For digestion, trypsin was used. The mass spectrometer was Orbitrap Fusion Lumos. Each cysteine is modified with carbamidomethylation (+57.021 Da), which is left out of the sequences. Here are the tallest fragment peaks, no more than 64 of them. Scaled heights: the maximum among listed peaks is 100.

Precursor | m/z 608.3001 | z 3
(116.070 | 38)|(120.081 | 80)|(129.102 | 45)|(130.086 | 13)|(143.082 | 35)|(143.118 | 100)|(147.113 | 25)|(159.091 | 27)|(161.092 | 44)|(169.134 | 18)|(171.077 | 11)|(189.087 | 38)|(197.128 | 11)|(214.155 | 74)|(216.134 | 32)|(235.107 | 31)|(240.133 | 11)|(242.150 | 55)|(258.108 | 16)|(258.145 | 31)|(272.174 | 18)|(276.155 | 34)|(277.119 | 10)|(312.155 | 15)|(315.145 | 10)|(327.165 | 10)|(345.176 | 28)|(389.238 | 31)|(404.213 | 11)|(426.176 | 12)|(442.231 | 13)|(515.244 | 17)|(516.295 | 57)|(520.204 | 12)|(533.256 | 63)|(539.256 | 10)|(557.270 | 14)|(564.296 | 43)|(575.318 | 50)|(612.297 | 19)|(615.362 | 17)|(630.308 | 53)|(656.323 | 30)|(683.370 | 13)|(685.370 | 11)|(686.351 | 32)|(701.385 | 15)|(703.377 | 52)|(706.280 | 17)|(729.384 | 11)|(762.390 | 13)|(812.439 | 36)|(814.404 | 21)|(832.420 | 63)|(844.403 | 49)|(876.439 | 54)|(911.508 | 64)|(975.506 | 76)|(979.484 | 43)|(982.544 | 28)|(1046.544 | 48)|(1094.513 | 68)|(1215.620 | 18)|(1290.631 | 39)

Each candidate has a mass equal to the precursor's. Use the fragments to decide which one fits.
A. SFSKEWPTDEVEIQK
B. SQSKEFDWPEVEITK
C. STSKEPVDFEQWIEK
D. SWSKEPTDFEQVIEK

STSKEPVDFEQWIEK, candidate C. Ion types: b and y; matched: 2 for A, 1 for B, 15 for C and 3 for D.

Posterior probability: 99%
Peak identities: 120.08 (immonium F); 129.10 (y1-H2O); 130.09 (y1-NH3); 147.11 (y1); 159.09 (immonium W); 161.09 (a2); 169.13 (PV-CO internal); 171.08 (b2-H2O); 189.09 (b2); 197.13 (PV internal); 216.13 (SK internal); 258.11 (b3-H2O); 258.15 (y2-H2O); 276.16 (y2); 277.12 (FE internal); 312.16 (PVD internal); 315.15 (QW internal); 327.17 (SKE-H2O internal); 345.18 (SKE internal); 389.24 (y3); 404.21 (b4); 442.23 (SKEP internal); 515.24 (b5-H2O); 520.20 (DFEQ internal); 533.26 (b5); 557.27 (EQWI internal); 575.32 (y4); 612.30 (b6-H2O); 630.31 (b6); 685.37 (y5-H2O); 686.35 (y5-NH3); 701.39 (a7); 703.38 (y5); 729.38 (b7); 814.40 (y6-H2O); 832.42 (y6); 844.40 (b8); 979.48 (y7); 1094.51 (y8); 1290.63 (y10)